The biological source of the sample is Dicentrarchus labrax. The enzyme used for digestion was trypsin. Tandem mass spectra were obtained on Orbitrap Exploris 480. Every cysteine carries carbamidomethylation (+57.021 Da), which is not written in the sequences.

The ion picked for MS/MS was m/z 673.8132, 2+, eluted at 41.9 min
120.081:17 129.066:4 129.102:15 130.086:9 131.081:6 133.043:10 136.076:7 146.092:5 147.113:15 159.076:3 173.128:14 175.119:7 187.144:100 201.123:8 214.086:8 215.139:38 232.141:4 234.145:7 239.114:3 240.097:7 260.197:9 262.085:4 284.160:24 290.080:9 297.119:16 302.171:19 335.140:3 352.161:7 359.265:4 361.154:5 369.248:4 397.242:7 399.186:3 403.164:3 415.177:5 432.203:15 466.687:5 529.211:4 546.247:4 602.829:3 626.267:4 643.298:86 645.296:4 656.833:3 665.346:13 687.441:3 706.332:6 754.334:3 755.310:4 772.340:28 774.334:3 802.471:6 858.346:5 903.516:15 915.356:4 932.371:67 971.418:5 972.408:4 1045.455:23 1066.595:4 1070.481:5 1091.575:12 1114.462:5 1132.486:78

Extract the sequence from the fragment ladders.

With a charge of 2+, the precursor at m/z 673.8132 amounts to 1345.612 Da as a neutral molecule.

Beginning at water plus a proton (19.018), read the y ions from the C-terminus:
y1 175.119: +156.101 = R
y3 432.203: +257.084 = perhaps C(+57.02) + P, or E + Q (order unknown)
y4 546.247: +114.044 = N
y5 643.298: +97.051 = P
y6 772.340: +129.042 = E
y7 932.371: +160.031 = C(+57.02)
y8 1045.455: +113.084 = L/I
y9 1132.486: +87.031 = S
Spacing between the final y ion and MH+: 214.13 = perhaps L/I + T (order unknown)

b series, read from the N-terminus, starting from a proton (1.007):
b2 215.139: +214.132 = perhaps L/I + T (order unknown)
b3 302.171: +87.032 = S

Result: [gap 214.132]SLCEPN[gap 257.084]R, incomplete where a mass is shown. L = Leu or Ile.

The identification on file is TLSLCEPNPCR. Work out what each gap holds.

214.132 = TL (calculated 214.132)
257.084 = PC(+57.02) (calculated 257.083)
Peptide mass: 1345.612 Da (calculated).

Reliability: high
Peak assignments: immonium C(cam) (133.043), internal LS-CO (173.128), y1 (175.119), a2 (187.144), internal LS (201.123), b2 (215.139), internal CE-CO (262.085), b3-H2O (284.160), internal CE (290.080), b3 (302.171), internal SLC (361.154), b4-H2O (397.242), internal LCE (403.164), y3-NH3 (415.177), y3 (432.203), y7 2+ (466.687), y4 (546.247), y5-NH3 (626.267), y5 (643.298), y6-H2O (754.334), y6-NH3 (755.310), y6 (772.340), y7 (932.371), y8 (1045.455), y9 (1132.486)
Looks chimeric with: QQGMTDTNIVIK, 2+, precursor 674.35. Ions: y1 (147.113), y2 (260.197), y3 (359.265), y6 (687.441), y7 (802.471), y8 (903.516), y10 (1091.575)